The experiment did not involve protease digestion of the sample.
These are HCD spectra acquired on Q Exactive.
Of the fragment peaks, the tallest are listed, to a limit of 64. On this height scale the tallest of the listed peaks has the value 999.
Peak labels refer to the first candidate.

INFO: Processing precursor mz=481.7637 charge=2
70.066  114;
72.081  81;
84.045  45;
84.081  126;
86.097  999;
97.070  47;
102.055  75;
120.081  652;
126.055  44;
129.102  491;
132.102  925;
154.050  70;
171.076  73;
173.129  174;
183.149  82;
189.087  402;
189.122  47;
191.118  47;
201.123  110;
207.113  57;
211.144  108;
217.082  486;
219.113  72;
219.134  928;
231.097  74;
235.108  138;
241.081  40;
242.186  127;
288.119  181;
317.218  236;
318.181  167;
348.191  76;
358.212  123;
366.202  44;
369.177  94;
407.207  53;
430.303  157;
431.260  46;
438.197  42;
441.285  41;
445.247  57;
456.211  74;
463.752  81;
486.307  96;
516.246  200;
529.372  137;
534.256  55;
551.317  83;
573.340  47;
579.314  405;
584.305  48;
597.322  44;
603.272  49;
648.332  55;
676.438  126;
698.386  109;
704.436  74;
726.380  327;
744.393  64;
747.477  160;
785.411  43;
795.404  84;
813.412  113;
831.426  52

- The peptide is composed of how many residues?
  8 residues.

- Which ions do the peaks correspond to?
  y_1 132.102, y_2 219.134, y_3 366.202, y_6 704.436, b_5 597.322, b_6 744.393, b_7 831.426, y_2-H2O 201.123, y_3-H2O 348.191, b_2-H2O 241.081, b_3-H2O 369.177, b_5-H2O 579.314, b_6-H2O 726.380, b_7-H2O 813.412, b_7-H2O^2 407.207, a_1 102.055, a_2 231.097, int. PI-CO 183.149, int. FS-CO 207.113, int. PI 211.144, int. FS 235.108, int. PIF 358.212, int. PIFS 445.247, int. KPIF 486.307, immonium P 70.066, immonium E-H2O 84.045, immonium K-NH3 84.081, immonium L/I 86.097, immonium F 120.081

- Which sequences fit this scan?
  EEKPIFSL (confident)